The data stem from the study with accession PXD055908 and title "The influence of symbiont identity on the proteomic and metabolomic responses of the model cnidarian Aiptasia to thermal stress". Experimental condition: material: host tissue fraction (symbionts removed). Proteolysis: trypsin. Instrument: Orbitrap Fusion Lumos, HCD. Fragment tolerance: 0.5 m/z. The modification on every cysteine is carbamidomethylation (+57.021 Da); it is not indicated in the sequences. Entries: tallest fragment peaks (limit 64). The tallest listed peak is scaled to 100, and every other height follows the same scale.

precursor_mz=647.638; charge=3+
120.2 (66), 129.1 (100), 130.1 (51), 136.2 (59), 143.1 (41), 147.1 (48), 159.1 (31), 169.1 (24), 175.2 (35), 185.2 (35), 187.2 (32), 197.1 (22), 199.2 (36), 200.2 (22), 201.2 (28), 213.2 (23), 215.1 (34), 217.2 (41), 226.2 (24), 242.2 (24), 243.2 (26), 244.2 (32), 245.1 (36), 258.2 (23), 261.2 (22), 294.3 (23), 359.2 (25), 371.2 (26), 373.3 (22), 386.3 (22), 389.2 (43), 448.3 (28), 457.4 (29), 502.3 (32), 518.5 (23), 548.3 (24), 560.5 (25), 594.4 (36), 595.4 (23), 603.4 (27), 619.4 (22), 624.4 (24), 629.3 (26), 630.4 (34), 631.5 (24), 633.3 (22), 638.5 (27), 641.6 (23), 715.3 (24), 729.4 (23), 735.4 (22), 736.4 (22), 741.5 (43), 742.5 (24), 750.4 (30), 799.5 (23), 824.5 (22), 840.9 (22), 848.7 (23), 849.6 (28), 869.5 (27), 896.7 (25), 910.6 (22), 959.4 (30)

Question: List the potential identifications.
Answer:
  DENLKDEDLQFHYFK (confidence 99%)

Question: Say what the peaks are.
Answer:
129.1: y1-H2O
120.2: Imm-F
136.2: Imm-Y
147.1: y1
741.5: y5
217.2: a2
594.4: y4
245.1: b2
959.4: b8
457.4: y3
869.5: y6
371.2: y5^2
359.2: b3
742.5: y5+i
715.3: b6
294.3: y2
735.4: y11^2
824.5: b13^2

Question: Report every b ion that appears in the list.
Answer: b2, b3, b6, b8 and b13.

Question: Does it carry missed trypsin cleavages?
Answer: The chain stayed uncut after K5, which makes 1.

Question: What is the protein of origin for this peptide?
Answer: EF-hand domain-containing protein (A0A913WVY0), residues 55 to 69.